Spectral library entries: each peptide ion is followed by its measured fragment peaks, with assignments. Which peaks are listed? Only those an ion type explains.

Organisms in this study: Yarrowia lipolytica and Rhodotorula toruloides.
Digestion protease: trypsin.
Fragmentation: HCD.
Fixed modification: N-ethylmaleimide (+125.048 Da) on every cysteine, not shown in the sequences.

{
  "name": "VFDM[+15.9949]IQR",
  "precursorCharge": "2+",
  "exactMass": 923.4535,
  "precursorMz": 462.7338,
  "ions": [[678.32,999,"y5"],[219.15,679,"a2"],[614.32,645,"y5-CH4SO"],[120.08,539,"immonium F"],[825.39,514,"y6"],[761.39,335,"y6-CH4SO"],[413.20,197,"y6++"],[563.30,187,"y4"],[499.30,142,"y4-CH4SO"],[175.12,133,"y1"],[247.14,129,"b2"],[416.26,116,"y3"],[303.18,100,"y2"],[381.20,56,"y6-CH4SO++"],[362.17,44,"b3"],[286.15,44,"y2-NH3"],[430.73,43,"precursor-CH4SO++"],[158.09,41,"y1-NH3"],[410.14,35,"FDM[+15.9949] internal"],[661.30,35,"y5-NH3"],[235.11,31,"FD-CO internal"],[263.10,29,"FD internal"],[263.07,29,"DM[+15.9949] internal"],[660.32,25,"y5-H2O"],[307.67,23,"y5-CH4SO++"],[509.20,22,"b4"],[807.38,18,"y6-H2O"],[339.66,16,"y5++"],[404.68,14,"y6-NH3++"],[404.19,13,"y6-H2O++"],[399.24,12,"y3-NH3"],[282.15,11,"y4++"]]
}
Probability: 0.99

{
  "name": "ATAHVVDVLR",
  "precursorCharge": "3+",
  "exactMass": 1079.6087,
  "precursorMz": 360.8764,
  "ions": [[700.44,999,"y6"],[601.37,816,"y5"],[419.25,612,"y7++"],[502.30,443,"y4"],[110.07,439,"immonium H"],[387.27,426,"y3"],[209.10,387,"AH internal"],[310.15,270,"TAH internal"],[175.12,261,"y1"],[145.10,208,"a2"],[209.14,186,"HV-CO internal"],[288.20,175,"y2"],[505.29,151,"y9++"],[237.13,141,"HV internal"],[454.77,139,"y8++"],[308.17,132,"AHV internal"],[837.50,125,"y7"],[181.11,99,"AH-CO internal"],[271.18,94,"y2-NH3"],[381.19,89,"b4"],[173.09,78,"b2"],[292.14,77,"TAH-H2O internal"],[409.22,64,"TAHV internal"],[314.17,56,"VVD internal"],[480.26,53,"b5"],[353.19,52,"a4"],[452.26,46,"a5"],[158.09,43,"y1-NH3"],[451.23,41,"HVVD internal"],[187.11,39,"VD-CO internal"],[485.27,37,"y4-NH3"],[694.35,36,"b7"],[410.24,27,"y7-H2O++"],[496.29,24,"y9-H2O++"],[215.10,24,"VD internal"],[583.36,23,"y5-H2O"],[363.17,23,"b4-H2O"],[155.08,23,"b2-H2O"]]
}
Probability: 0.99

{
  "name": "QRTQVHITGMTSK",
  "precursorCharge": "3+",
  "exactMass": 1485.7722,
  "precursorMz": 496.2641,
  "ions": [[375.70,999,"b6++"],[624.30,708,"y6"],[613.34,651,"b5"],[110.07,523,"immonium H"],[490.26,492,"precursor-H2O+++"],[511.28,434,"b9++"],[737.38,412,"y7"],[129.10,386,"y1-H2O"],[750.40,303,"b6"],[147.11,223,"y1"],[432.24,196,"b7++"],[585.35,176,"a5"],[482.77,175,"b8++"],[130.08,172,"y1-NH3"],[437.73,161,"y8++"],[473.76,146,"b8-H2O++"],[514.27,138,"b4"],[627.32,123,"b11++"],[618.32,114,"b11-H2O++"],[366.70,94,"b6-H2O++"]]
}
Probability: 0.99

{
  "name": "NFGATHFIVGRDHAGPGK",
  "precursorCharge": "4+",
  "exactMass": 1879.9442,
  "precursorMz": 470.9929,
  "ions": [[540.62,999,"y16+++"],[234.12,381,"a2"],[627.34,346,"y12++"],[497.26,274,"y10++"],[120.08,270,"immonium F"],[497.93,223,"y14+++"],[553.81,223,"y11++"],[521.61,183,"y15+++"],[464.25,177,"y13+++"],[589.64,158,"y17+++"],[695.87,123,"y13++"],[447.73,116,"y9++"],[110.07,97,"immonium H"],[129.10,88,"y1-H2O"],[746.39,81,"y14++"],[262.12,75,"b2"],[358.21,66,"y4"],[147.11,65,"y1"],[301.19,57,"y3"],[130.08,52,"y1-NH3"],[466.74,43,"precursor-NH3++++"],[429.24,42,"y5"],[239.11,42,"TH internal"],[418.56,40,"y12+++"],[618.34,36,"y12-H2O++"],[566.30,31,"y6"],[686.87,29,"y13-H2O++"],[205.10,28,"FG internal"],[810.43,27,"y16++"]]
}
Probability: 0.99